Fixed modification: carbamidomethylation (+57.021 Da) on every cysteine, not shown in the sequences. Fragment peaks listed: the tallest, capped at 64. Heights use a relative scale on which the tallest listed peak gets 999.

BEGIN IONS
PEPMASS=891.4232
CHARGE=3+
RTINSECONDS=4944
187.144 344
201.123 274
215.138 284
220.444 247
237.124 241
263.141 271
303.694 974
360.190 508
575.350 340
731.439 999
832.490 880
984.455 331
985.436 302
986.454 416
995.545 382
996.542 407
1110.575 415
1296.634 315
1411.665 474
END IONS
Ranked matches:
- ITYVEGDKSHMDWDYTGVLTSVR (90%)
Mods: none
Elemental formula: C118H178N30O39S
Monoisotopic mass: 2671.2588 Da
Mass error: -4.1 ppm
Source protein: Glucosyltransferase-S (gtfD, P49331)
Residues: 695-717
Residues the ladder does not order: I1-T2, Y3-M11, G17-V18, L19-R23
Matched peaks: 575.35 = y5, 731.44 = y7, 832.49 = y8, 995.55 = y9, 1110.58 = y10, 1296.63 = y11, 1411.67 = y12, 215.14 = b2, 360.19 = b3-H2O, 187.14 = a2, 996.54 = y9 M+1

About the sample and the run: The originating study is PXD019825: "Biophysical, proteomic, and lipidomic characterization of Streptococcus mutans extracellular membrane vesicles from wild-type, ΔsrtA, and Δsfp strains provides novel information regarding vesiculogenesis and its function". Taxon: Streptococcus mutans serotype C. Bligh and Dyer protein extraction, trypsin/Lys-C digestion, nanoLC on C18 with a 260 min gradient, Q Exactive HF Orbitrap, label-free, data-dependent acquisition. Sample details: material: cytoplasmic membrane; medium: Terleckyj defined medium; genotype: srtA deletion. Enzyme: trypsin. Acquired on Q Exactive HF.